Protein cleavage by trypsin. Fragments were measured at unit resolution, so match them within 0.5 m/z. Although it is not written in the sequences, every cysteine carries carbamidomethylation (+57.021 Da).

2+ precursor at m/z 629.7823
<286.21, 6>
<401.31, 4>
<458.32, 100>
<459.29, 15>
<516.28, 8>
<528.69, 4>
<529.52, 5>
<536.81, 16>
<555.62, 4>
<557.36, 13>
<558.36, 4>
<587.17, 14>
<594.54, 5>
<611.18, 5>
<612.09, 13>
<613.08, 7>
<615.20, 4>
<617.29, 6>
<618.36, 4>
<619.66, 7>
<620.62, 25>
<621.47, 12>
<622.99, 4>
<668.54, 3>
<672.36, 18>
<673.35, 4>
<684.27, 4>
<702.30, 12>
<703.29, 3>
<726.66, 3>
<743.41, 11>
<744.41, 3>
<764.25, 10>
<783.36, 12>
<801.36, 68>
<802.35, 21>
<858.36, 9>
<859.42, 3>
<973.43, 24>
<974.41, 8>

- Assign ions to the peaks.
  458.32 y4, 557.36 y5 +V, 672.36 y6 +D, 743.41 y7 +A, 858.36 y8 +D, 973.43 y9 +D, 536.81 y10++ +V, 286.21 b3 +DAV, 401.31 b4 +D, 516.28 b5 +D, 587.17 b6 +A, 702.30 b7 +D, 801.36 b8 +V, 684.27 b7-H2O, 783.36 b8-H2O, 620.62 precursor-H2O++, 459.29 y4 isotope, 558.36 y5 isotope, 673.35 y6 isotope, 703.29 b7 isotope, 744.41 y7 isotope, 802.35 b8 isotope, 859.42 y8 isotope, 974.41 y9 isotope

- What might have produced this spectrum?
  DAVDDADVPADR, probability 99%

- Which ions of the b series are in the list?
  b3, b4, b5, b6, b7 and b8.